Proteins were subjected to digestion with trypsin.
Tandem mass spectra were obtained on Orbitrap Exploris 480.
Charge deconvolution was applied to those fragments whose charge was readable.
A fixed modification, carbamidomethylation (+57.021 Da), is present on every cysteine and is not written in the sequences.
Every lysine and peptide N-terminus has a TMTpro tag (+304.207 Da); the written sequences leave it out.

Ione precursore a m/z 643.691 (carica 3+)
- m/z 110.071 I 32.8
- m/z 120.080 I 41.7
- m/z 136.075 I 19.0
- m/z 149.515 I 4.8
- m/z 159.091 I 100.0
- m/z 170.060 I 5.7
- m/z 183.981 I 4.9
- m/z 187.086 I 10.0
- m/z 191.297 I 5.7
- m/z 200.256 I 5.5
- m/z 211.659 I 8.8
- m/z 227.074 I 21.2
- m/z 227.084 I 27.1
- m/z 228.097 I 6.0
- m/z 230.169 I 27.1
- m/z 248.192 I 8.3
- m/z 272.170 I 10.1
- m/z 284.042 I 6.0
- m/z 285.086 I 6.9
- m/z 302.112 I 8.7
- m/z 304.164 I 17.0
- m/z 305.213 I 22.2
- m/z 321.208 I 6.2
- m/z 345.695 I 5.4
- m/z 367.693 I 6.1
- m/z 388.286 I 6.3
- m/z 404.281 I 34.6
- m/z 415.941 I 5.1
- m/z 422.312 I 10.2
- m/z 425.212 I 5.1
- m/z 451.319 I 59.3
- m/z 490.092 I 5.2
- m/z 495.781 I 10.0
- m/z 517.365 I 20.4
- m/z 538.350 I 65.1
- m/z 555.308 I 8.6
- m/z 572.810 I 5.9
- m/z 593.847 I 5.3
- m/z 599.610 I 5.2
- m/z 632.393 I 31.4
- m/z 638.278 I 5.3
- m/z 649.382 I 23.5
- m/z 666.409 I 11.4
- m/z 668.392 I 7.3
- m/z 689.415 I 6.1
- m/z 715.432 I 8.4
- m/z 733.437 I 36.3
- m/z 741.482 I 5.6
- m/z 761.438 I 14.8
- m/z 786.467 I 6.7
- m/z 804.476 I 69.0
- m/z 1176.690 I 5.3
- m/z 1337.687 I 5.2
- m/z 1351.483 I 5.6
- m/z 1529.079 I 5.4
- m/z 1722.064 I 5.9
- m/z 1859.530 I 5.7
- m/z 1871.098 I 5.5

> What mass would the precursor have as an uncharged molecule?
Multiplying (m/z − 1.00728) by 3 gives a neutral mass of 1928.051 Da.

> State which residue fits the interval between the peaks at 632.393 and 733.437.
The step is 101.044; threonine (T) has residue mass 101.048 and matches it.

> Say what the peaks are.
451.319 y1 +K, 538.350 y2 +S, 666.409 y3 +Q, 404.281 b1 +V, 517.365 b2 +L, 632.393 b3 +D, 733.437 b4 +T, 804.476 b5 +A, 649.382 y3-NH3, 715.432 b4-H2O, 786.467 b5-H2O, 302.112 internal WD, 159.091 imm W, 305.213 cleaved tag

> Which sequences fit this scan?
VLDTAWDGTQSK
Probability correct: 0.99
Next best: -

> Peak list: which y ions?
y1, y2 and y3.